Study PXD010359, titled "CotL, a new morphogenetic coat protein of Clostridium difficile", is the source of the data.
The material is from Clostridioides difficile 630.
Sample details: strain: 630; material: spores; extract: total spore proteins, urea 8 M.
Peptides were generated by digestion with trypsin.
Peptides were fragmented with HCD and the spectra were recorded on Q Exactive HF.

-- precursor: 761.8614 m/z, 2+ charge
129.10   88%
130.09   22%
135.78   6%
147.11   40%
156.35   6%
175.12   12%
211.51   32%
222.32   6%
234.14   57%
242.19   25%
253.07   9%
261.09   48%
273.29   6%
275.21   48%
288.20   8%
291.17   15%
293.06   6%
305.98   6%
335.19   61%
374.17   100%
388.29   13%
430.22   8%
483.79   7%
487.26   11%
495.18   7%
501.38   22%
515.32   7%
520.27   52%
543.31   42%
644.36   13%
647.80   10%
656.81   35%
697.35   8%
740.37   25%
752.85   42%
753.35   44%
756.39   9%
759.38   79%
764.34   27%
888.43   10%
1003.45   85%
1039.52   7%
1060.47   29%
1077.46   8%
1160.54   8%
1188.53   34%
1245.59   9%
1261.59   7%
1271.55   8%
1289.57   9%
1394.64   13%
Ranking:
#1 RC[Carbamidomethyl]LITDEN[Deamidated]GQTSK (high, 99%)
Chemical formula: C60H103N19O25S
Mass error: -0.7 ppm
Species: Clostridioides difficile
Neutral mass: 1521.708 Da
Fragment ions:
ion	m/z
y1	147.11
y2	234.14
y3	335.19
y5	520.27
y7	764.34
b3	430.22
b4	543.31
b5	644.36
b6	759.38
b7	888.43
b8	1003.45
b9	1060.47
b10	1188.53
b11	1289.57
y1-H2O	129.10
y1-NH3	130.09
b11-H2O	1271.55
a10	1160.54
a11	1261.59
prec-H2O 2+	752.85
prec-NH3 2+	753.35